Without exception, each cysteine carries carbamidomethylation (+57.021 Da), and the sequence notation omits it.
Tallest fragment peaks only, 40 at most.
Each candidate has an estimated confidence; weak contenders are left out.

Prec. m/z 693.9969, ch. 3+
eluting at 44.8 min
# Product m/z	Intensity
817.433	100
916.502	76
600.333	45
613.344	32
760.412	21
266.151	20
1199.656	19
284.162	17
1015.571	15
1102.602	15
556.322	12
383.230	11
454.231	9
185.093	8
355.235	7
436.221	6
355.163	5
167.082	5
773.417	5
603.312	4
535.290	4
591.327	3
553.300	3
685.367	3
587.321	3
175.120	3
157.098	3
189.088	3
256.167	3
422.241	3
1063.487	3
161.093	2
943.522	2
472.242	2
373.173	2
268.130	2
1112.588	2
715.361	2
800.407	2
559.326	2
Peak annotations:
175.120 → y1 +R
1063.487 → y9
715.361 → y12++ +PVK[+42.0106]
Possible sequences:
* SADDYVPVK[+42.0106]STQESQMPR	55%
Neutral mass: 2078.969 Da

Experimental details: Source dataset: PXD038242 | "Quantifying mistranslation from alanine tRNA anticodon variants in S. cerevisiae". The origin of the sample is Saccharomyces cerevisiae. Conditions of this sample: material: cells; medium: medium lacking leucine and uracil. The peptides come from proteins digested with trypsin. Precursors were fragmented using HCD; instrument: Orbitrap Eclipse.